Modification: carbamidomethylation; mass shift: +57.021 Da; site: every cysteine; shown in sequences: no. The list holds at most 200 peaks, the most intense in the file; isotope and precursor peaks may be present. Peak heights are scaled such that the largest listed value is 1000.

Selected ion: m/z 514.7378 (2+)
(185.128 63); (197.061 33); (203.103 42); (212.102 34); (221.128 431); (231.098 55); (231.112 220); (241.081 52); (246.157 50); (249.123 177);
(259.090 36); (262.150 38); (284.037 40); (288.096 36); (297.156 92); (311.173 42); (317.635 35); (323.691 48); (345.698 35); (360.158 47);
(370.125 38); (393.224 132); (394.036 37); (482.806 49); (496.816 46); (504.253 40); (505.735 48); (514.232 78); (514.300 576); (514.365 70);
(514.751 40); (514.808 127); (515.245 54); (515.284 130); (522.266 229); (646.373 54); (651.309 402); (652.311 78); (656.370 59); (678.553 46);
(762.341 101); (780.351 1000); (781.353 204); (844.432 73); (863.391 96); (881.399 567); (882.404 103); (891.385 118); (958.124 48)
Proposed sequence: FTEEEFAR, probability 99%
Modified residues: none
Molecular formula: C46H65N11O16
Error: -0.0 ppm
Explained intensity: 66%
Source protein: GDP-Man:Man(3)GlcNAc(2)-PP-Dol alpha-1,2-mannosyltransferase (CTHT_0015870, G0S238)
Location: 530-537
Neutral mass: 1027.461 Da
Residues whose order the peaks leave open: A7-R8
Interpreted peaks:
ion	m/z
internal TE-CO	203.103
a(2)	221.128
internal TE	231.098
b(2)-H2O	231.112
internal EE-H2O	241.081
y(2)	246.157
b(2)	249.123
internal EE	259.090
b(3)-H2O	360.158
y(3)	393.224
y(4)-H2O	504.253
precursor-H2O++	505.735
y(4)	522.266
y(5)	651.309
y(5) isotope	652.311
y(6)-H2O	762.341
y(6)	780.351
y(6) isotope	781.353
y(7)-H2O	863.391
y(7)	881.399
y(7) isotope	882.404

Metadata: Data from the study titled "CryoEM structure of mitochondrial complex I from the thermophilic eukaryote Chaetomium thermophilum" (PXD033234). Species sampled: Thermochaetoides thermophila. Experimental condition: material: purified mitochondrial complex I. enzyme=trypsin. Recorded with HCD fragmentation (instrument: Orbitrap Fusion Lumos).